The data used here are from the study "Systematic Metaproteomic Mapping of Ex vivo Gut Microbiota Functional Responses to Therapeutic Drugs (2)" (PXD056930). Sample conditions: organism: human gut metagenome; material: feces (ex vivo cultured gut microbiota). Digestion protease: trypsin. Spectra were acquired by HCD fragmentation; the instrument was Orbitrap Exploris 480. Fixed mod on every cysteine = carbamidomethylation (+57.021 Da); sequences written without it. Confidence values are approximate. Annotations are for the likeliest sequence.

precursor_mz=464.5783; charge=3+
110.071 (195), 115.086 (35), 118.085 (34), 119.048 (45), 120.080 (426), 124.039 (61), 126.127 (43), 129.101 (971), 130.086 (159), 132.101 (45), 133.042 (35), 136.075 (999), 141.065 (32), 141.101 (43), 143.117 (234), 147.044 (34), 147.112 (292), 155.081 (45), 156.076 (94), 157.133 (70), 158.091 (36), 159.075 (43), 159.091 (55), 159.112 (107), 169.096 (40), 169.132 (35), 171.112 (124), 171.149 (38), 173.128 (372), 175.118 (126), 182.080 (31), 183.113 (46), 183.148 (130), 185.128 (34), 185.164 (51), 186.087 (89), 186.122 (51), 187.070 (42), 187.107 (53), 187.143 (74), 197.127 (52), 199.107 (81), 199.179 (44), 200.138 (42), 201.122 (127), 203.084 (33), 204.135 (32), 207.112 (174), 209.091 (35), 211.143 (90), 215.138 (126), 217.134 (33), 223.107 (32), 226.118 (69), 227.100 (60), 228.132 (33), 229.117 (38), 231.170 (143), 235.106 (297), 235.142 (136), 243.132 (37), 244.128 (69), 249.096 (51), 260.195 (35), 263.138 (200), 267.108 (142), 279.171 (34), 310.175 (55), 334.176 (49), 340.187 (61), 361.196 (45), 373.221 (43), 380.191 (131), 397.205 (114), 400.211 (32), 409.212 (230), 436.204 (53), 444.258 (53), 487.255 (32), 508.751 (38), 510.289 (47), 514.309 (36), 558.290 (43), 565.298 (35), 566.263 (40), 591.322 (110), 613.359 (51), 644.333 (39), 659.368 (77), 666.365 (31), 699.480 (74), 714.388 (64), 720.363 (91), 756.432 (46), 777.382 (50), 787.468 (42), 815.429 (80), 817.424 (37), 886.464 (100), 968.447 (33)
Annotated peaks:
imm F: 120.080
y1-H2O: 129.101
y1-NH3: 130.086
imm Y: 136.075
y1: 147.112
y3++: 199.107
a2: 235.142
b2: 263.138
y2: 310.175
y3: 397.205
y4: 510.289
y10++: 565.298
y7: 815.429
y8: 886.464
Proposed sequence: YVDKATGFISYK (99%)
Mods: none
Molecular formula: C66H98N14O19
Precursor error: -0.1 ppm
Cleavages seen: 7 of 11
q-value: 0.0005
Residues the ladder does not order: Y1-V2, D3-K4, T6-F8